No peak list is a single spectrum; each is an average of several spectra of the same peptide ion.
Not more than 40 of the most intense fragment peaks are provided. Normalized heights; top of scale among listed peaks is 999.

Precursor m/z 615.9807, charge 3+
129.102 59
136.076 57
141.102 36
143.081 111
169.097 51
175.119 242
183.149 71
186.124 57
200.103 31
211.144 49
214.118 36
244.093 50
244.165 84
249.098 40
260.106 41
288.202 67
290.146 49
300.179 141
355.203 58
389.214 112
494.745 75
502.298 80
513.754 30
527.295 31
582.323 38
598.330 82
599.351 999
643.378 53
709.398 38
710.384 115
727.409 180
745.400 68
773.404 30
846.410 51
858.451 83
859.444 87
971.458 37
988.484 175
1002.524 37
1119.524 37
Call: AAAQK[+57.0215]AFNEMQPIVDR
Match confidence: uncertain, 60%
Other contenders: [+57.0215]-AAAQKAFNEMQPIVDR [outside chance, 35%]
Protein's organism: Escherichia coli
Fragment matches (top candidate): b(2) at 143.081, y(1) at 175.119, int(PI-CO) at 183.149, a(3) at 186.124, int(AQ) at 200.103, int(PI) at 211.144, b(3) at 214.118, int(NE) at 244.093, int(MQ) at 260.106, y(2) at 290.146, y(5)^2 at 300.179, y(6)-H2O^2 at 355.203, y(3) at 389.214, b(9)^2 at 494.745, y(4) at 502.298, b(5) at 527.295, y(5)-NH3 at 582.323, b(6) at 598.330, y(5) at 599.351, y(6)-H2O at 709.398, y(6)-NH3 at 710.384, y(6) at 727.409, b(7) at 745.400, y(7) at 858.451, b(8) at 859.444, b(9)-NH3 at 971.458, b(9) at 988.484, b(10) at 1119.524

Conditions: The biological material was derived from Escherichia coli. Ions fragmented via HCD.